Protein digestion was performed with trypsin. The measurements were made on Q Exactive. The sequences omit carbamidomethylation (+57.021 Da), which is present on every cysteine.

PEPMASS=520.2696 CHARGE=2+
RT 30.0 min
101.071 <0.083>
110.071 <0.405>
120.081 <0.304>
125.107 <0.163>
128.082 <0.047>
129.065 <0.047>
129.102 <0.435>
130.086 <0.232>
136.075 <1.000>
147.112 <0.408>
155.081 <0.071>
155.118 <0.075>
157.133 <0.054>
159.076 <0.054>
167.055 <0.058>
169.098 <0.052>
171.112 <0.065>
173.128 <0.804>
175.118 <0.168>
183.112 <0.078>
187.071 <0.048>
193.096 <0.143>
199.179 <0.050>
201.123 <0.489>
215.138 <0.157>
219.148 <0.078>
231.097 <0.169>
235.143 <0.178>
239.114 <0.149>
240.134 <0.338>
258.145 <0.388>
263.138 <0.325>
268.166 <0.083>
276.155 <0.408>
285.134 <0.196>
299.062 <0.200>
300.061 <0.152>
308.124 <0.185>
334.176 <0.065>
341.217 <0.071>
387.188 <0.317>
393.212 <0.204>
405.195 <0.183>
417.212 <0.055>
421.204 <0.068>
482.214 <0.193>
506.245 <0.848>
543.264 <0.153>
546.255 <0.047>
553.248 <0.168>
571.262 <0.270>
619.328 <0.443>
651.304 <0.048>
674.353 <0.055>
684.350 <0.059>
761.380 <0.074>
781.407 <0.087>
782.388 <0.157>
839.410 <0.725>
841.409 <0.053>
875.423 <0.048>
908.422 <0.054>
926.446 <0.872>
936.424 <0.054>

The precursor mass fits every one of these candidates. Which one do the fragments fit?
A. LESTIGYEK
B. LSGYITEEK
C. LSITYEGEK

Answer: B, LSGYITEEK. The number of matched b and y ions is 3 for A, 11 for B and 5 for C.

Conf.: 99%
Fragment matches: 147.11 (y1+), 276.16 (y2+), 405.20 (y3+), 506.25 (y4+), 619.33 (y5+), 782.39 (y6+), 839.41 (y7+), 926.45 (y8+), 201.12 (b2+), 258.15 (b3+), 421.20 (b4+), 129.10 (y1-H2O+), 130.09 (y1-NH3+), 387.19 (y3-H2O+), 908.42 (y8-H2O+), 183.11 (b2-H2O+), 240.13 (b3-H2O+), 875.42 (b8-H2O+), 173.13 (a2+), 393.21 (a4+), 215.14 (internal IT), 231.10 (internal TE), 308.12 (internal SGY), 334.18 (internal GYI), 136.08 (imm(Y))